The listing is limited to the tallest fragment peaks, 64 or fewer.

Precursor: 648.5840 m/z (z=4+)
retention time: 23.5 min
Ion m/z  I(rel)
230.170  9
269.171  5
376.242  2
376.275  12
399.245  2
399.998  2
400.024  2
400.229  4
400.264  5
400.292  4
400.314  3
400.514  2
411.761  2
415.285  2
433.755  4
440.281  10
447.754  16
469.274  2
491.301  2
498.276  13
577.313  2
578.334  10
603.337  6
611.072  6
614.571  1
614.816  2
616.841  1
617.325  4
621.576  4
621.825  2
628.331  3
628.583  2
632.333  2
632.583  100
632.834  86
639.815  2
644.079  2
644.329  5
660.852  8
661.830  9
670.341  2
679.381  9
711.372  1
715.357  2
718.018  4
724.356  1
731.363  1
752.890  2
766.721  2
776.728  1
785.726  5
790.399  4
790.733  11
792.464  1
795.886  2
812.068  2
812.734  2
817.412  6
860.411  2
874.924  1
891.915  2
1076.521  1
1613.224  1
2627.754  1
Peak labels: [(376.275, "y1"), (491.301, "y2"), (578.334, "y3"), (679.381, "y4"), (792.464, "y5"), (603.337, "y8^2"), (660.852, "y9^2"), (711.372, "y10^2"), (447.754, "b6^2"), (440.281, "b2-NH3"), (269.171, "b3-NH3^2"), (891.915, "b13-NH3^2"), (632.583, "precursor-CH4SO^4"), (644.079, "precursor-H2O^4"), (644.329, "precursor-NH3^4"), (230.170, "tag ion"), (632.834, "precursor-CH4SO^4 13C")]
Candidates, best first:
1) (tmt)-ARPPQDEM(ox)TDREQLTSDK(tmt) (99%)
Mods: a TMT 6/10/11-plex tag on the N-terminus, oxidation on M8 and a TMT 6/10/11-plex tag on K18
Formula: C101[13C]8H181N29[15N]2O39S
Error: +0.2 ppm
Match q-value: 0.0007
Neutral mass: 2590.307 Da
Residues the ladder does not order: A1-D6, E7-M8, R11-Q13

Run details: The sample was obtained from Rattus norvegicus. Protease used: trypsin. Measured on Q Exactive (HCD).